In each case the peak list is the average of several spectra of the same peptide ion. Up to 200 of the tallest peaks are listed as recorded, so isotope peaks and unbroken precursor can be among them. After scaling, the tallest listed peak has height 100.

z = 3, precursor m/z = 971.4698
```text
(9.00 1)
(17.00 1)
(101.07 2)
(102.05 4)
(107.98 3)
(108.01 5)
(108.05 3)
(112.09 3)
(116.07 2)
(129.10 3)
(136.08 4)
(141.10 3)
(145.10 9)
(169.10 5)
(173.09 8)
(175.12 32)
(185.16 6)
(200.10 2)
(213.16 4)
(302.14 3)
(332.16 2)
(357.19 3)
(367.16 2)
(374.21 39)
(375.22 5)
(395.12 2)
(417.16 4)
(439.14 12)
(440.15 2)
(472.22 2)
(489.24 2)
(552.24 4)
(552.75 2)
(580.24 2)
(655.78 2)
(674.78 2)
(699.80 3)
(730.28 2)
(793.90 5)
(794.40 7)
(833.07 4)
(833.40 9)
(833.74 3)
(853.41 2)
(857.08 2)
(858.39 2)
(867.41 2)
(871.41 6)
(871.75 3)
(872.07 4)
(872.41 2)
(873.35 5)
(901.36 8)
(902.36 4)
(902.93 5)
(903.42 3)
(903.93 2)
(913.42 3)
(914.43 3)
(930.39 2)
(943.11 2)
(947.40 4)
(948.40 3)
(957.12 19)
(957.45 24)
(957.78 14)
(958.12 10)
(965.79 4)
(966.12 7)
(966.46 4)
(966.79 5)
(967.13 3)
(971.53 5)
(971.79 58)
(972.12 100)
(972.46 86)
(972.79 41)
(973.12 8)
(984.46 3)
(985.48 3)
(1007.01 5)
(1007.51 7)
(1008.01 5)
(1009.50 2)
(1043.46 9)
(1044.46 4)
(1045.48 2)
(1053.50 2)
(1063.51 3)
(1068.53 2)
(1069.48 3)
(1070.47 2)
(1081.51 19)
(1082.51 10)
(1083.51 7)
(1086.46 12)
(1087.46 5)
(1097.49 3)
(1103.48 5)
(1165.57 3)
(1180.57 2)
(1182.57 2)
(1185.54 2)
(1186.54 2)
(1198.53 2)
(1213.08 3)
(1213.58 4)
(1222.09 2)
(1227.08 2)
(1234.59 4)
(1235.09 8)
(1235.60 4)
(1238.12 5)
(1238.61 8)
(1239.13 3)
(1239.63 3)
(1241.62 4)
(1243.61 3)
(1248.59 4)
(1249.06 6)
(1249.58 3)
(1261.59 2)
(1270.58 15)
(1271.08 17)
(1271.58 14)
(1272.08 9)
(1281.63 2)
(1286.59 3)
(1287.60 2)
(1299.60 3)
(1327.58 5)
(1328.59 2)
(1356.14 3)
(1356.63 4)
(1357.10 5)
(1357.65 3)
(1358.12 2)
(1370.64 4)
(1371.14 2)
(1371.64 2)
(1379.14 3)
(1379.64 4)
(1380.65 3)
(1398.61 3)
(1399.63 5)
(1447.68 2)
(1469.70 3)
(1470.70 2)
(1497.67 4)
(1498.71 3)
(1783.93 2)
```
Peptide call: TAEDYLGEPVT[Carbamyl]EAVITVPAYFNDAQR (confidence 90%)
PTMs: carbamylation on T11
Chemical formula: C129H194N32O45
Theoretical neutral mass: 2911.3876 Da
Matched intensity: 19%
Explained peaks: y1+ (175.12) | y3+ (374.21) | y4+ (489.24) | y7+ (913.42) | y8+ (984.46) | y9+ (1081.51) | y10+ (1180.57) | y11+ (1281.63) | b2+ (173.09) | b3+ (302.14) | b4+ (417.16) | y3-NH3+ (357.19) | y4-NH3+ (472.22) | a2+ (145.10) | precursor-NH3+++ (965.79) | int(PAY) (332.16) | immonium Q (101.07) | immonium E (102.05) | immonium R-NH3 (112.09) | immonium Y (136.08) | y3+ isotope (375.22) | y7+ isotope (914.43) | precursor-NH3+++ isotope (966.12) | precursor-NH3+++ 2nd isotope (966.46) | precursor-NH3+++ 3rd isotope (966.79) | y9+ isotope (1082.51) | y9+ 2nd isotope (1083.51)

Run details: The sample was prepared from Escherichia coli. For these spectra the fragmentation method was HCD.